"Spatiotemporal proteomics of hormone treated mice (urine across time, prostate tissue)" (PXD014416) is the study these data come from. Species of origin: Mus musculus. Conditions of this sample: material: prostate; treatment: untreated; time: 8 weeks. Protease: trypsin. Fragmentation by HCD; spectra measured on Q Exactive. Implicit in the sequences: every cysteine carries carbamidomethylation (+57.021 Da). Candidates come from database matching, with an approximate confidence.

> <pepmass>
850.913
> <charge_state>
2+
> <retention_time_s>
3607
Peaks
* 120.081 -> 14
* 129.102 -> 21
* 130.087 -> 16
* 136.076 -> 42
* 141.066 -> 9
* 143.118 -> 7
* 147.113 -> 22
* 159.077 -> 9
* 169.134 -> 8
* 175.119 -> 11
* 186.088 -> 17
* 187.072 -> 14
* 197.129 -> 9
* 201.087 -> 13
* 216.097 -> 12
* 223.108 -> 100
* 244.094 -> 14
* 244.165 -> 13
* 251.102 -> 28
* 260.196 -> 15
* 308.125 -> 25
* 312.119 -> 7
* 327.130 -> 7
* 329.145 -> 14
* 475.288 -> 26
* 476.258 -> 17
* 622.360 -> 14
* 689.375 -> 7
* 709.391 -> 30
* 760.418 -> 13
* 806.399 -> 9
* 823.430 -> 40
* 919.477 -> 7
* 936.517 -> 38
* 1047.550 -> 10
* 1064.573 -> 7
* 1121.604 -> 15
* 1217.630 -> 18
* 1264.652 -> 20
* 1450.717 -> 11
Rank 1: SYGEE(me)GQLNSFSQLK [85%]
Modified residues: methylation on E5
Molecular formula: C74H113N19O27
Share of listed intensity explained: 81%
Cleavages seen: 12 of 14
Order not shown by the fragments: S1-Y2, S12-Q13
Assigned peaks: 120.081 imm F | 129.102 y1-H2O | 130.087 y1-NH3 | 136.076 imm Y | 147.113 y1 | 159.077 internal GE-CO | 186.088 internal GQ | 187.072 internal GE | 201.087 internal E(me)G | 216.097 internal SQ | 223.108 a2 | 251.102 b2 | 260.196 y2 | 308.125 b3 | 329.145 internal E(me)GQ | 475.288 y4 | 622.360 y5 | 709.391 y6 | 806.399 y7-NH3 | 823.430 y7 | 919.477 y8-NH3 | 936.517 y8 | 1047.550 y9-NH3 | 1064.573 y9 | 1121.604 y10 | 1264.652 y11 | 1450.717 y13